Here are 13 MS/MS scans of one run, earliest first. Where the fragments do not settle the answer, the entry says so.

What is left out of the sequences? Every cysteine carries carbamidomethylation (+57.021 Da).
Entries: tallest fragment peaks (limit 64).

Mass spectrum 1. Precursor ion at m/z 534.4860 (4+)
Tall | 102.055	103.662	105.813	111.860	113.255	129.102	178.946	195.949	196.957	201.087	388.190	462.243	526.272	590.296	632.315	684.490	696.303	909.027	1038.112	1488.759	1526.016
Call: no reliable match

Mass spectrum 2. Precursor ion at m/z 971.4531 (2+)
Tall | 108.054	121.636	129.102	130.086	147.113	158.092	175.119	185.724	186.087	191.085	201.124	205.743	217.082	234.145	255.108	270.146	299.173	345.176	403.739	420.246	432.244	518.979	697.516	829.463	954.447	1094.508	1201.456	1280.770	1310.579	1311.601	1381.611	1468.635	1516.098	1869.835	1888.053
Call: unknown

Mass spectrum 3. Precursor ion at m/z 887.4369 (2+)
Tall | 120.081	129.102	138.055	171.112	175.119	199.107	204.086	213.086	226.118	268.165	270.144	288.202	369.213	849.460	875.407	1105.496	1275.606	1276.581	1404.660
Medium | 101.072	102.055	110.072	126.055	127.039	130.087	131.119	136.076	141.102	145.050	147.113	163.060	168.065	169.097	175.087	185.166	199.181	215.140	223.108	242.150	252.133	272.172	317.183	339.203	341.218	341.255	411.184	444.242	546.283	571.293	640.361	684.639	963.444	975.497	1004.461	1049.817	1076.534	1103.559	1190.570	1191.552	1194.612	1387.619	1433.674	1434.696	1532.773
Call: no reliable match
Some peaks fit a peptide that may have been co-isolated: TPAVEGLTEAEEEELR [z=2] - y1 175.119, b2 199.107, b3 270.144, y2 288.202, b4 369.213, y7 875.407, y9 1105.496, y11 1275.606

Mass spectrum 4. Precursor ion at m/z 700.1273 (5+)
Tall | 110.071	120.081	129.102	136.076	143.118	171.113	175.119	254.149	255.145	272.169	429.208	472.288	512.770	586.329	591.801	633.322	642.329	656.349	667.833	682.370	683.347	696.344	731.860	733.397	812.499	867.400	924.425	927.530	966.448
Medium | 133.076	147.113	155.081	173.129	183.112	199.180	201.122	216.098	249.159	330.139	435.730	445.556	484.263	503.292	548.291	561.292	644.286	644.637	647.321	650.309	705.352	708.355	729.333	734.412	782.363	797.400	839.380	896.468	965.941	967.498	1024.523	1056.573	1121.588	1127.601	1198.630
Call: unidentified

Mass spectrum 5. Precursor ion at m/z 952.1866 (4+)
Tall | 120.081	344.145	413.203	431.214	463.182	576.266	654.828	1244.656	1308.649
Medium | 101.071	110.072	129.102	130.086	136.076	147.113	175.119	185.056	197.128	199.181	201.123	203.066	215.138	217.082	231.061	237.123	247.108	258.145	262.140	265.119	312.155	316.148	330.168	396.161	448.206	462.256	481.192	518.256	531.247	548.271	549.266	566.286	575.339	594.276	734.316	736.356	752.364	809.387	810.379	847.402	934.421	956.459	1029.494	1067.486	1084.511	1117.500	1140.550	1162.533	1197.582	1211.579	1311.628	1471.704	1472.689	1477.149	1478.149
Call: none found
Some peaks fit a peptide that may have been co-isolated: TDITYPAGFM(+15.99)DVISIDK [z=2] - y1 147.113, b2 217.082, y2 262.140, b3 330.168, b4 431.214, y4 462.256, y5 575.339, b5 594.276, y12 1308.649, y13 1471.704

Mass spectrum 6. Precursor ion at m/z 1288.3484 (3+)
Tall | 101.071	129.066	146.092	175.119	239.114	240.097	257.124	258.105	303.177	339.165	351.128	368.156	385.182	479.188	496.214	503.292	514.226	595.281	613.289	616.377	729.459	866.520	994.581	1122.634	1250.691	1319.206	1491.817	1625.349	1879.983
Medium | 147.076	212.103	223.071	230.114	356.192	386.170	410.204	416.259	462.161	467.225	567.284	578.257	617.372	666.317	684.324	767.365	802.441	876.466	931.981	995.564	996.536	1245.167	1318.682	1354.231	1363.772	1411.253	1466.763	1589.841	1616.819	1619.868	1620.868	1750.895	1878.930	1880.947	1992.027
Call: unidentified

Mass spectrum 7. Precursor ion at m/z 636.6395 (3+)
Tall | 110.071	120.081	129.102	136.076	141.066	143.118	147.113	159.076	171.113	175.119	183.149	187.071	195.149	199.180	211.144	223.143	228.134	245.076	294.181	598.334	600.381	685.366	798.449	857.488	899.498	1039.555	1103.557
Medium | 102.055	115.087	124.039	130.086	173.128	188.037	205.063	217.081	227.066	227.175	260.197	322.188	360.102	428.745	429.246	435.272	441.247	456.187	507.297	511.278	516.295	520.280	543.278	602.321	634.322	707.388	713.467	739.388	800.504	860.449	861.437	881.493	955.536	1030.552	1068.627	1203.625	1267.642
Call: ADEDPIMGFHQM(+15.99)FLLK
How sure: tentative, 55%
Other contenders: ADEDPIM(+15.99)GFHQMFLLK (speculative, 35%)
Source protein: Nuclear transport factor 2 (NUTF2, P61970) | Position in protein: 91-106
Fragment assignments, taking the likeliest candidate: y1 147.113, y2 260.197, y10 1267.642, y10^2+ 634.322, y12^2+ 739.388, b2 187.071, y1-18 129.102, y1-17 130.086, y10-64^2+ 602.321, y12-64^2+ 707.388, a2 159.076, imm(E) 102.055, imm(H) 110.071, imm(F) 120.081
Further peaks fit a co-eluting peptide: GLGM(+15.99)TLSYLFR [z=2] - b2 171.113, y1 175.119, b3 228.134, y2 322.188, y3 435.272, y4 598.334, y5 685.366, y6 798.449, y7 899.498, y9 1103.557

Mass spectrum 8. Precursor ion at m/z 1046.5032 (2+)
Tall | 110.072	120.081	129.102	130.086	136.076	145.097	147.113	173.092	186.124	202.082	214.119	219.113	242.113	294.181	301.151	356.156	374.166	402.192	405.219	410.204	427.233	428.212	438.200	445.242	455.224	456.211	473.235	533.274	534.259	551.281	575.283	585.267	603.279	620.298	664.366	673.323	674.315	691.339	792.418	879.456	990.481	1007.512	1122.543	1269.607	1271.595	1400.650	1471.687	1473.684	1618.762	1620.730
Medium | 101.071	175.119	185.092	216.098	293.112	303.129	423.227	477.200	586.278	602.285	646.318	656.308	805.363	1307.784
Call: unassigned

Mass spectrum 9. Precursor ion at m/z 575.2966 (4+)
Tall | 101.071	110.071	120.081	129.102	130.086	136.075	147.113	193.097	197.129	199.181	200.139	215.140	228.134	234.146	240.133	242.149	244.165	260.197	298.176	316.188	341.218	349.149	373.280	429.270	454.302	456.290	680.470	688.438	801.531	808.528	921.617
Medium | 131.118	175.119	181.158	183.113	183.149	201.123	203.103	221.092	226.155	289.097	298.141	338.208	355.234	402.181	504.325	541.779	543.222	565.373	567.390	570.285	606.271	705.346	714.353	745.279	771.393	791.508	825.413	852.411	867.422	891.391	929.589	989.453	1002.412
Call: unassigned
Some peaks fit a peptide that may have been co-isolated: NLLQLLPIPK [z=2] - y1 147.113, b2 228.134, y2 244.165, b3 341.218, y4 454.302, y5 567.390, y6 680.470, y7 808.528, y8 921.617

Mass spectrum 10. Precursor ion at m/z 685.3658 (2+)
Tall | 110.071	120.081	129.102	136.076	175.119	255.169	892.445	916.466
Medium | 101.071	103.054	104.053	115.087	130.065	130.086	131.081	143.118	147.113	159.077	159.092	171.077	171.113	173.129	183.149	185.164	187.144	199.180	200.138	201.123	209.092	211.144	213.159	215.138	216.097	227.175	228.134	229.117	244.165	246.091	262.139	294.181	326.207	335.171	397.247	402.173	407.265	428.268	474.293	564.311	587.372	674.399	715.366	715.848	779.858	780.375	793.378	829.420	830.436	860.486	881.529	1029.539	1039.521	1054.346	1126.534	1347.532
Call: SAGFFSWLIVDK
How sure: good, 85%
Theoretical neutral mass: 1368.7078 Da | Precursor mass error: +6.8 ppm | Bond coverage: 7 of 11 | Source protein: PR domain-containing protein 11 (PRDM11, Q9NQV5) | Position in protein: 189-200 | Residues the ladder does not order: S1-A2, S6-W7, I9-V10
Fragment assignments: y1 147.113, y2 262.139, y4 474.293, y5 587.372, y7 860.486, b2 159.077, b3 216.097, y1-18 129.102, y1-17 130.086, a2 131.081, imm(F) 120.081, imm(W) 159.092

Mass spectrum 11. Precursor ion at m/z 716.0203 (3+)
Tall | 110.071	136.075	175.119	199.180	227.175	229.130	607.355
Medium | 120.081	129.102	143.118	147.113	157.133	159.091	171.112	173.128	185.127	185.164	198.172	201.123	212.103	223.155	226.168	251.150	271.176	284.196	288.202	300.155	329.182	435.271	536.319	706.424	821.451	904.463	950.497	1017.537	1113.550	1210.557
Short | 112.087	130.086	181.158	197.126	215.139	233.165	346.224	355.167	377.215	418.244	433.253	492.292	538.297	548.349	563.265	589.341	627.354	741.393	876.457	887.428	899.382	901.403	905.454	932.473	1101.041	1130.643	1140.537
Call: no peptide assigned

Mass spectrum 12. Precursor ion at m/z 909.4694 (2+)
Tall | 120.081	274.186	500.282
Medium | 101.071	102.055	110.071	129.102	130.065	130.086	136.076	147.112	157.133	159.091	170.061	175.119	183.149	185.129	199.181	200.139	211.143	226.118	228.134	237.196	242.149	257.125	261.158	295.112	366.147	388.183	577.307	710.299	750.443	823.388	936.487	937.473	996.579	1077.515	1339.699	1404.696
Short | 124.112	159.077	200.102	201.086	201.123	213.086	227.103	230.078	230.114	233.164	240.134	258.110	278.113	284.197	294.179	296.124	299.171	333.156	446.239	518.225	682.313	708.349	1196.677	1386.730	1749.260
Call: not identified

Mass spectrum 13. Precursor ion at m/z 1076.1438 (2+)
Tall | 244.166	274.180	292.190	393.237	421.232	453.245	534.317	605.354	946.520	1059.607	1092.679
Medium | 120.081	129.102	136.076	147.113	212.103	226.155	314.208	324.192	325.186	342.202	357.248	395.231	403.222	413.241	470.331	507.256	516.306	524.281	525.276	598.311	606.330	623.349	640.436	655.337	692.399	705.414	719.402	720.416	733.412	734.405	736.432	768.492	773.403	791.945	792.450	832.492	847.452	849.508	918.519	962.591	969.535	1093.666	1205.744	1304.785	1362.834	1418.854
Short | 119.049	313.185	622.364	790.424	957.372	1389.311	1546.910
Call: none found

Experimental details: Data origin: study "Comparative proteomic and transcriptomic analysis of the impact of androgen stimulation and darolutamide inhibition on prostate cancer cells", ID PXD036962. Sample from Homo sapiens. Sample conditions: strain: VCaP; material: prostate cancer cell line. The digesting enzyme was trypsin. MS instrument: Q Exactive Plus | fragmentation: HCD.